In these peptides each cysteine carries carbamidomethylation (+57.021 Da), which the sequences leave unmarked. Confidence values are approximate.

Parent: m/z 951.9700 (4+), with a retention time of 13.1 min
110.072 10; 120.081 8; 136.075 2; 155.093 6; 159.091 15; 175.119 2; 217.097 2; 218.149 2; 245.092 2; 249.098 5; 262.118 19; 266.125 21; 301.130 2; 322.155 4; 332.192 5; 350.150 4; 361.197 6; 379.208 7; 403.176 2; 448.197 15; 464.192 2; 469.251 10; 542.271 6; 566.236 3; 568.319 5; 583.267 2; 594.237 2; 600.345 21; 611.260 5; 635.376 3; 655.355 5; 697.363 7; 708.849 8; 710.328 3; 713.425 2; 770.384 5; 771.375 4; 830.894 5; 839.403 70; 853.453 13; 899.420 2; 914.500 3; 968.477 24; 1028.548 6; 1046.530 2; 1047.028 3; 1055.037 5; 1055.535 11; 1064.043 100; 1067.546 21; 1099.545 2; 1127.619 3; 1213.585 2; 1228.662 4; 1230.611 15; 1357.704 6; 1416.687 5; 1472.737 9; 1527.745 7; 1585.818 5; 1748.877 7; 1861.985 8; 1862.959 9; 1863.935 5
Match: [Carbamyl]-NENVVNEYSSELEKHQLYIDETVNSNIPTNLR [high]
Elemental formula: C162H254N46O60 | Error: +7.1 ppm | Backbone bonds with an ion: 12 of 31 | Protein match: Fibrinogen beta chain (FGB, P02675) | Protein positions: 165-196 | Species: Homo sapiens
Fragment matches:
ion	m/z
y1	175.119
y5	600.345
y6	713.425
y8	914.500
y9	1028.548
y10	1127.619
y11	1228.662
y12	1357.704
y13	1472.737
y14	1585.818
y15	1748.877
y18^2	1064.043
y18-18^2	1055.037
y18-17^2	1055.535
internal-HQL	379.208
internal-HQLY	542.271
H immonium	110.072
Y immonium	136.075

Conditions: Organism of origin: Homo sapiens. Peptides were fragmented with HCD.